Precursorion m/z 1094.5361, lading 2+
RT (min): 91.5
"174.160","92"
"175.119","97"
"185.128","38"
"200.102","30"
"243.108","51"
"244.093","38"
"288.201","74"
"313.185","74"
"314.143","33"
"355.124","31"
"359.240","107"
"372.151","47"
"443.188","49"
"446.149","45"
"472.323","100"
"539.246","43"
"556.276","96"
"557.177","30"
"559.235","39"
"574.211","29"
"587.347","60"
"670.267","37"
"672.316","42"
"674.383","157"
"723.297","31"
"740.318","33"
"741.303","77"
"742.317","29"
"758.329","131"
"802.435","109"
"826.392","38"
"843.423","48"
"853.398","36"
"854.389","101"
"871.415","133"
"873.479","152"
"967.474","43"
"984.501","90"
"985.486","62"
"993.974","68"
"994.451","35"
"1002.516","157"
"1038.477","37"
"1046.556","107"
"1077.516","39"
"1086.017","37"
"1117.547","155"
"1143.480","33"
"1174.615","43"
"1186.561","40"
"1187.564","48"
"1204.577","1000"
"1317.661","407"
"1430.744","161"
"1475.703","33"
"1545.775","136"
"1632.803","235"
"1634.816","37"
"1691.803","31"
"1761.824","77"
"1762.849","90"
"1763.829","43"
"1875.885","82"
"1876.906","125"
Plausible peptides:
1. IAQNESDLISDEAQSDLALR - almost certain
Modified residues: none | Calculated monoisotopic mass: 2187.0655 Da | Precursor mass error: -3.6 ppm | Bonds covered: 18 of 19 | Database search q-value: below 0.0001 | Neutral mass: 2187.058 Da
Labelled peaks: [(175.119, "y1"), (185.128, "b2"), (200.102, "int(AQ)"), (243.108, "int(QN)"), (244.093, "int(NE)"), (288.201, "y2"), (313.185, "b3"), (314.143, "int(AQN)"), (359.240, "y3"), (372.151, "int(QNE)"), (443.188, "int(AQNE)"), (446.149, "int(NESD)"), (472.323, "y4"), (539.246, "b5-17"), (556.276, "b5"), (587.347, "y5"), (674.383, "y6"), (740.318, "b7-18"), (741.303, "b7-17"), (758.329, "b7"), (802.435, "y7"), (843.423, "a8"), (853.398, "b8-18"), (854.389, "b8-17"), (871.415, "b8"), (873.479, "y8"), (967.474, "b9-17"), (984.501, "b9"), (985.486, "y9-17"), (993.974, "y18-17^2"), (1002.516, "y9"), (1086.017, "prec-17^2"), (1117.547, "y10"), (1186.561, "b11"), (1187.564, "y11-17"), (1204.577, "y11"), (1317.661, "y12"), (1430.744, "y13"), (1545.775, "y14"), (1632.803, "y15"), (1761.824, "y16"), (1875.885, "y17")]

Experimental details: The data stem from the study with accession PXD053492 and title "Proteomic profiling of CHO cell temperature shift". The sample was prepared from Cricetulus griseus. Recorded for this sample: strain: CHO-K1 (monoclonal antibody producing); material: cells; medium: SFM-II; treatment: 37 °C (no shift). The protein sample was treated with trypsin for digestion. Measured on Orbitrap Eclipse (HCD).